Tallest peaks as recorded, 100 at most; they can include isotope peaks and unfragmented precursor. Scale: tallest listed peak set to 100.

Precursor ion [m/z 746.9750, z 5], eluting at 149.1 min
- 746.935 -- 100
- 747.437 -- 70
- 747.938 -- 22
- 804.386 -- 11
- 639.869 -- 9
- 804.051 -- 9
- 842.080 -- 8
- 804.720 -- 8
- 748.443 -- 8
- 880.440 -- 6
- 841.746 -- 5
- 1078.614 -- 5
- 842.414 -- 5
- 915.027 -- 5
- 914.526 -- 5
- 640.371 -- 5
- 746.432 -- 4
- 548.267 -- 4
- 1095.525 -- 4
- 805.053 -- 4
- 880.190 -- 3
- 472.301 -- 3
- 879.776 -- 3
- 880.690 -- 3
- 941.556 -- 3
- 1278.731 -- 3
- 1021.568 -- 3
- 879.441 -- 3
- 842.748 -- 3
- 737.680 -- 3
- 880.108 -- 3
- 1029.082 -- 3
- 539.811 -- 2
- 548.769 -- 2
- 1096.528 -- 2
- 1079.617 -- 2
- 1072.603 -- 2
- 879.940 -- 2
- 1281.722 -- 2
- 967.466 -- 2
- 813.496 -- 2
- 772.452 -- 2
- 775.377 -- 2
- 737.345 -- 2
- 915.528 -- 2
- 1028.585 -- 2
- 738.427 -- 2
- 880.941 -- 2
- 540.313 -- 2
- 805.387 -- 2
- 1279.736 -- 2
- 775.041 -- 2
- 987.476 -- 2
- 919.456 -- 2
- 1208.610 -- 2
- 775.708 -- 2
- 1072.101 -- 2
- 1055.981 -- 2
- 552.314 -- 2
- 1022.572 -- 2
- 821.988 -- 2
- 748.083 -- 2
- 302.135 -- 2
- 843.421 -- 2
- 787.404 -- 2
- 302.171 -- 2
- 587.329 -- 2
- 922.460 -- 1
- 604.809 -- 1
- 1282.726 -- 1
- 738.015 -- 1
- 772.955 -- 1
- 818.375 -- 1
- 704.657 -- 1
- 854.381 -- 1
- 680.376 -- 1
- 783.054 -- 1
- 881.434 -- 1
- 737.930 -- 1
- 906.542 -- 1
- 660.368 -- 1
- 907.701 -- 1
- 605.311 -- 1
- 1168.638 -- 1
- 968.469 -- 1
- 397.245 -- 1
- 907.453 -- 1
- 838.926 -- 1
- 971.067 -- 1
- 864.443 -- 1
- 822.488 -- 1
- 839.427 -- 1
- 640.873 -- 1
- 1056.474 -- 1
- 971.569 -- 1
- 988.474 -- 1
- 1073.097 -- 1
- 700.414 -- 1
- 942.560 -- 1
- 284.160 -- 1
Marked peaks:
660.37: y5+
987.48: y8+
818.38: y13++
1055.98: y17++
737.35: y18+++
775.04: y19+++
804.05: y20+++
841.75: y21+++
879.44: y22+++
854.38: b7+
967.47: b8+
1095.53: b9+
548.27: b9++
1208.61: b10+
604.81: b10++
284.16: internal-PVS
548.77: b9++ M+1
605.31: b10++ M+1
737.68: y18+++ M+1
738.02: y18+++ M+2
775.38: y19+++ M+1
775.71: y19+++ M+2
804.39: y20+++ M+1
804.72: y20+++ M+2
805.05: y20+++ M+3
842.08: y21+++ M+1
842.41: y21+++ M+2
842.75: y21+++ M+3
879.78: y22+++ M+1
880.11: y22+++ M+2
880.44: y22+++ M+3
968.47: b8+ M+1
988.47: y8+ M+1
1056.47: y17++ M+1
1096.53: b9+ M+1
Peptide call: DVM[Oxidation]QNHLLQILSLVAM[Oxidation]EKPVSC[Nethylmaleimide]HPDDIRDEK
Confidence: 90%
Alternatives: none close
Mods: oxidation on M3, oxidation on M16 and N-ethylmaleimide on C22 | Molecular formula: C159H260N44O53S3 | Mass error: +5.9 ppm | Bonds covered: 11 of 30 | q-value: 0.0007 | From protein: Glucose-6-phosphate 1-dehydrogenase (G6pd, P12646) | Taxon: Drosophila melanogaster | Neutral mass: 3729.839 Da

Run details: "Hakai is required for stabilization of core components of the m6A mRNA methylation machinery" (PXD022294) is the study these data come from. Sample from Drosophila melanogaster. Conditions of this sample: strain: S2R+; material: cells; silac mix: Hakai knockdown (heavy) vs lacZ control knockdown (light), forward. enzyme=trypsin. These are HCD spectra acquired on Q Exactive Plus.